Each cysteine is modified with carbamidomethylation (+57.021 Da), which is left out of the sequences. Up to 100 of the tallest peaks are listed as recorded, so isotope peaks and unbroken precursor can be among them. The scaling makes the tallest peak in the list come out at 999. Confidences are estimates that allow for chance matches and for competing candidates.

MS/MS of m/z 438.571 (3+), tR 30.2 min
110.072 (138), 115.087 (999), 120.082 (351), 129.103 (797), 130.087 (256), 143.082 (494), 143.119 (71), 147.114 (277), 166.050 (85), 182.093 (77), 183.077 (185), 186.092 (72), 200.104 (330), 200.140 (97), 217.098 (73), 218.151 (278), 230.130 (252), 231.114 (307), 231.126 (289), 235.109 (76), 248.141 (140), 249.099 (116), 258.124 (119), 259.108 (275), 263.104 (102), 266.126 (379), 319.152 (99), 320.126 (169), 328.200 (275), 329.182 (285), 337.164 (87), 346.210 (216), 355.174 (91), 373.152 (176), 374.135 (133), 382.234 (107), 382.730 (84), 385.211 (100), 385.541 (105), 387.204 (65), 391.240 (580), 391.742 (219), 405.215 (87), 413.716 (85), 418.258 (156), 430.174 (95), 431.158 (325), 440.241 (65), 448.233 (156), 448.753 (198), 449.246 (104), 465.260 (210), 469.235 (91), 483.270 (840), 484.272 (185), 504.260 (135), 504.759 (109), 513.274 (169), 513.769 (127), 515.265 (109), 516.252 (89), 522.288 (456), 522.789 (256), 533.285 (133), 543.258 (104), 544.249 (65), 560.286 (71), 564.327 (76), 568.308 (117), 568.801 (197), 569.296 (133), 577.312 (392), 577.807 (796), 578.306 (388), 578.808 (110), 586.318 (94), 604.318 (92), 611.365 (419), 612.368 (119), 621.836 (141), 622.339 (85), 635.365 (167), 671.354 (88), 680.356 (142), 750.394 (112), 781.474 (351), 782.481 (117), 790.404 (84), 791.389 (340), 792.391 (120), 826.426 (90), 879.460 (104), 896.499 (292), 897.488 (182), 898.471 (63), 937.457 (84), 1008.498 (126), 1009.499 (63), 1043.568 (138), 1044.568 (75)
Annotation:
110.072 immonium H
115.087 a2+
120.082 immonium F
129.103 y1-H2O+
130.087 y1-NH3+
143.082 b2+
147.114 y1+
200.104 int(AQ)
200.140 y2-H2O+
218.151 y2+
235.109 int(FD-CO)
263.104 int(FD)
266.126 int(HQ)
320.126 int(FDG)
328.200 y3-H2O+
329.182 y3-NH3+
337.164 int(HQA)
346.210 y3+
382.730 y7-NH3++
391.240 y7++
391.742 y7++ isotope
440.241 y8-NH3++
448.753 y8++
465.260 y4-H2O+
483.270 y4+
484.272 y4+ isotope
522.288 y9++
522.789 y9++ isotope
577.312 y10-H2O++
577.807 y10-NH3++
578.306 y10-NH3++ isotope
578.808 y10-NH3++ 2nd isotope
586.318 y10++
611.365 y5+
612.368 y5+ isotope
621.836 y11++
622.339 y11++ isotope
781.474 y7+
782.481 y7+ isotope
896.499 y8+
1043.568 y9+
1044.568 y9+ isotope
Call: AAQFDGLKHQAK
Confidence: 0.99
Elemental formula: C58H92N18O17
Explained intensity: 62%
Protein match: Protein-arginine deiminase type-1 (PADI1, Q9ULC6)
Species: Homo sapiens
Observed mass: 1312.691 Da
Order not shown by the fragments: G6-L7

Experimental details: In terms of species, the sample is from Homo sapiens. Ions fragmented via HCD.